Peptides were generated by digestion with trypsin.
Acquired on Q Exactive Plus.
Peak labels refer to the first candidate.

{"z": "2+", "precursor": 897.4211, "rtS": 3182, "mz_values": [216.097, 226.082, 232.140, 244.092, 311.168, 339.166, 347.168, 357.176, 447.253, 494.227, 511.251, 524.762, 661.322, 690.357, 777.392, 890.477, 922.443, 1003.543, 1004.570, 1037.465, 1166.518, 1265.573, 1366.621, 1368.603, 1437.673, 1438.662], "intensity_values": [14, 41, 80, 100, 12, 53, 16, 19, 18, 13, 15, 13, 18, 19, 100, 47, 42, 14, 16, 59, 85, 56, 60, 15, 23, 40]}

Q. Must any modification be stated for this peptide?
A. None.

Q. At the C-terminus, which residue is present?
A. It is arginine (R).

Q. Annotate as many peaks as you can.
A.
| m/z | ion |
|---|---|
| 232.140 | y2 |
| 347.168 | y3 |
| 661.322 | y6 |
| 922.443 | y8 |
| 1037.465 | y9 |
| 1265.573 | y11 |
| 1366.621 | y12 |
| 1437.673 | y13 |
| 244.092 | b2 |
| 357.176 | b3 |
| 226.082 | b2-18 |
| 339.166 | b3-18 |
| 511.251 | b5-18 |
| 216.097 | a2 |

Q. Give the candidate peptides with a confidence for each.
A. ENLATVEDNFSNIDGR, probability 99%

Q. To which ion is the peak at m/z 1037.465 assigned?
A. It is y9 at m/z 1037.465: the last 9 residues (DNFSNIDGR), charge 1+.